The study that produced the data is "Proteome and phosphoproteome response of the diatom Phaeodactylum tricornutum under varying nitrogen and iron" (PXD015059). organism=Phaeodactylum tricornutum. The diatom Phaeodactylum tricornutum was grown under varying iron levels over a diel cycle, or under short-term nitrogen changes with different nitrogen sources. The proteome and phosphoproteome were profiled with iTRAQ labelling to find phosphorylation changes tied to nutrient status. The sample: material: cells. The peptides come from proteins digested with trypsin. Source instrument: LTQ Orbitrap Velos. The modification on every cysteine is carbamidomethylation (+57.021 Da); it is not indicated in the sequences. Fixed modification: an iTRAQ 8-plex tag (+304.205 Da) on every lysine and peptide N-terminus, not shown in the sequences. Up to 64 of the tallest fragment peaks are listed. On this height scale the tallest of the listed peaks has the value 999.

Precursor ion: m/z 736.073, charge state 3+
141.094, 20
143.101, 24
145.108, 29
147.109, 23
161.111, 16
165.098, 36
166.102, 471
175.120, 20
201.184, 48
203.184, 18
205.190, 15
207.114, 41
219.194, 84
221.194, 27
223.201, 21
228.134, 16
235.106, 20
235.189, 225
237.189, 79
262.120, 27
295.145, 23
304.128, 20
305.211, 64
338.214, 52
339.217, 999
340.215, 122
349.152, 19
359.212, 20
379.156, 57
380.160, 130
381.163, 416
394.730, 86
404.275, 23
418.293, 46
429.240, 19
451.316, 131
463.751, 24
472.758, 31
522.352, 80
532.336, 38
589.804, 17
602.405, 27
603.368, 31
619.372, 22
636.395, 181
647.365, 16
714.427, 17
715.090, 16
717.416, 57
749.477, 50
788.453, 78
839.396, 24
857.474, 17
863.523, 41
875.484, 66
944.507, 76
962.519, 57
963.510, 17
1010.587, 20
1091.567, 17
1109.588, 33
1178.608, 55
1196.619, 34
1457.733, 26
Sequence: LNANASSFSFNINAK
Estimated confidence: 0.99
Share of listed intensity explained: 26%
Bonds covered: 14 of 14
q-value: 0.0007
Protein match: LsmAD domain-containing protein (PHATRDRAFT_44892, B7FW14)
Observed mass: 2205.197 Da
Peaks accounted for:
tag ion	305.21
b1	418.29
y1	451.32
y2	522.35
b2	532.34
b3	603.37
y3-NH3	619.37
y3	636.40
b4	717.42
y4	749.48
b5	788.45
b6-H2O	857.47
y5	863.52
b6	875.48
b7-H2O	944.51
b7	962.52
y6	1010.59
b8-H2O	1091.57
b8	1109.59
b9-H2O	1178.61
b9	1196.62
b11	1457.73